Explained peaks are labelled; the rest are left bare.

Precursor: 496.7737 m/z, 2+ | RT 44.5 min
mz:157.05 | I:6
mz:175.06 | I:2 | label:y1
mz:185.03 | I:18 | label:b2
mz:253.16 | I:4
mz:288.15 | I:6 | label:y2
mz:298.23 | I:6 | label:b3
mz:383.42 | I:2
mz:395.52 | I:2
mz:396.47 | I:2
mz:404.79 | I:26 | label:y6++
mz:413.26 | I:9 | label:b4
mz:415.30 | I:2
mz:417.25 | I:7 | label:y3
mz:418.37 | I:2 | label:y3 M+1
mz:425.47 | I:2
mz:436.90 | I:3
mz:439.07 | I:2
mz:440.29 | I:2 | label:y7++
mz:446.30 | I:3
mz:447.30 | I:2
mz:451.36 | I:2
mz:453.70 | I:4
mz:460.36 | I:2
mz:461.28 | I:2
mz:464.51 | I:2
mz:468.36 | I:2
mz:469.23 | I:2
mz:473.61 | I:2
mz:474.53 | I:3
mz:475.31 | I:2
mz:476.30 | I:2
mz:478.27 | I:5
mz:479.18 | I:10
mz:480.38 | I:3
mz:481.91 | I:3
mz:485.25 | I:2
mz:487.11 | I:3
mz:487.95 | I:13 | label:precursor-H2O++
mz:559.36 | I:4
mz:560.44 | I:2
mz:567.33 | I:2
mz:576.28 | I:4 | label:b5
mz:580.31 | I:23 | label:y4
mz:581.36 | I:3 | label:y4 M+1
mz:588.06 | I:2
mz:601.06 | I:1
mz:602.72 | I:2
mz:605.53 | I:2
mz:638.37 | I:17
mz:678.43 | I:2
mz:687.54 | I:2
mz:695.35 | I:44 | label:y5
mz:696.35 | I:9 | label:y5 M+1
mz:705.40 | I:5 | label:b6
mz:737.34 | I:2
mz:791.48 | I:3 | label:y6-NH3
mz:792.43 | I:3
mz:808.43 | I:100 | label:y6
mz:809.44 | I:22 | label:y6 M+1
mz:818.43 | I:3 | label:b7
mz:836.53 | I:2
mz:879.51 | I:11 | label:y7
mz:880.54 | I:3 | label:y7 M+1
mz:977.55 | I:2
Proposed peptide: LALDYEIR 99%
Monoisotopic mass: 991.5338 Da
Error: -1.0 ppm
Bond coverage: 7 of 7
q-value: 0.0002
Precursor neutral mass: 991.533 Da
Order not shown by the fragments: none

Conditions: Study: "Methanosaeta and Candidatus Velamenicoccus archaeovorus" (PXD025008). Sample details: run type: fraction series; organism: Methanosaeta and Candidatus Velamenicoccus archaeovorus (enrichment culture); material: cells; medium: methanogenic medium with limonene as carbon source; extract: 10 000 S pellet (10kS cells); fraction: gel slice 02. Digestion: trypsin. Which instrument and fragmentation? LTQ Orbitrap Velos and CID. Low-resolution MS/MS; allow 0.5 m/z on fragment masses.